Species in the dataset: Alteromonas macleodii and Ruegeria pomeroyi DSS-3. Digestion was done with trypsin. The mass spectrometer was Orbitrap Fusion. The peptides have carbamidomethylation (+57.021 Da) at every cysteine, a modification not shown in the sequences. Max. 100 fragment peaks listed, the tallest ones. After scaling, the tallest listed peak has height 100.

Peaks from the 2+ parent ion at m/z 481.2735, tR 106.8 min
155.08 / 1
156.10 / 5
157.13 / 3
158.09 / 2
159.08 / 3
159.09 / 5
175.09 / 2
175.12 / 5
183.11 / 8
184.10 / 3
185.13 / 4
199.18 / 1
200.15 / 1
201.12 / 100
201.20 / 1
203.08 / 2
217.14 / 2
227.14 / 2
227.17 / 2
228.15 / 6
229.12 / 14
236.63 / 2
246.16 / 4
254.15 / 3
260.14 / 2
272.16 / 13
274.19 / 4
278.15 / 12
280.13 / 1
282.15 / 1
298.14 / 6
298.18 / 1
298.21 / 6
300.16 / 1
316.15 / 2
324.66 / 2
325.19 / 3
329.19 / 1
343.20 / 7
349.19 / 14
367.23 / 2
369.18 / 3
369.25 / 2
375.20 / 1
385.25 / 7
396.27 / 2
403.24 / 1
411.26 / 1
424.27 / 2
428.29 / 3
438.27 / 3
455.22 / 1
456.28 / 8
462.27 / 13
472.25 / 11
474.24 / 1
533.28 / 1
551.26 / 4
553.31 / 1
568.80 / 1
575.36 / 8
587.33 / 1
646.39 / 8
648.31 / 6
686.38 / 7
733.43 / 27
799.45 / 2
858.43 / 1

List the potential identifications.
  DLSAILAMK, near certain

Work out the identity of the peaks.
a2 201.12
y7 733.43
b2 229.12
y3 349.19
internal LSA 272.16
y4 462.27
y2 278.15
y5 575.36
y6 646.39
internal LSAI 385.25
internal AIL 298.21
b3-H2O 298.14
internal AI 185.13
b4-H2O 369.18
internal SA 159.08
internal LSA-H2O 254.15
internal AI-CO 157.13
internal IL 227.17
internal AILA 369.25
internal AM-CO 175.09
b3 316.15
internal AM 203.08
y2-H2O 260.14
internal IL-CO 199.18
Likely also present: RAPVEVFHEALDNIKPSVEVR [z=5] - y1 175.12, b2 228.15, y2 274.19, b4 424.27, b5 553.31, y6 686.38, b7 799.45